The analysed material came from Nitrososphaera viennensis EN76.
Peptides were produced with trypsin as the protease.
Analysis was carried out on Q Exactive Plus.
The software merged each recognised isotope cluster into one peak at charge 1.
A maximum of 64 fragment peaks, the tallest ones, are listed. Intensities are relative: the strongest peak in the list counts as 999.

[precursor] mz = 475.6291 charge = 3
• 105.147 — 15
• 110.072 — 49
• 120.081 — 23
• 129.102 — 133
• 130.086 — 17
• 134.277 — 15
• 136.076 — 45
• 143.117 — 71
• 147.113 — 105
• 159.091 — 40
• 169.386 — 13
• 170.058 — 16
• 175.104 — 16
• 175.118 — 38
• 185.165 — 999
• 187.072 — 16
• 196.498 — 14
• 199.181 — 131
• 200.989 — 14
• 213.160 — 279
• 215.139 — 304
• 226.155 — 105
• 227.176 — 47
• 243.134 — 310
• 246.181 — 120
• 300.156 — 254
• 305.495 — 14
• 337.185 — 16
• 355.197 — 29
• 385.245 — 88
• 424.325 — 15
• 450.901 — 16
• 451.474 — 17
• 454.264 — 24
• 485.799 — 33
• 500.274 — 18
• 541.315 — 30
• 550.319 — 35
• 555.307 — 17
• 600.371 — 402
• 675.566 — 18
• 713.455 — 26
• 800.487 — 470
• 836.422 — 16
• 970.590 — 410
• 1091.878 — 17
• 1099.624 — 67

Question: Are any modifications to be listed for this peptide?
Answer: None.

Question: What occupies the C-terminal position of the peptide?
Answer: That is lysine (K).

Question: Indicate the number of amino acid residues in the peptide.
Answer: Length: 13 residues.

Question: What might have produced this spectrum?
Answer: VIIEGISLPKEVK (99%)

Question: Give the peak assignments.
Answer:
y1-H2O	129.102
y1-NH3	130.086
y1	147.113
a2	185.165
int EG	187.072
int II-CO	199.181
b2	213.160
int IE-CO	215.139
int PK	226.155
int II	227.176
int IE	243.134
y2	246.181
int IEG	300.156
int PKE-H2O	337.185
int PKE	355.197
int PKEV	454.264
y9 2+	485.799
y10-H2O 2+	541.315
y10 2+	550.319
y5	600.371
y6	713.455
y7	800.487
y9	970.590
y10	1099.624

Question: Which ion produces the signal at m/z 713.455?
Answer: The peak at m/z 713.455 is assigned to y6, which represents the last 6 residues (LPKEVK), charge 1+.

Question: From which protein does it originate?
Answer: Uncharacterized protein (NVIE_008290, A0A060HPB3), residues 66 to 78.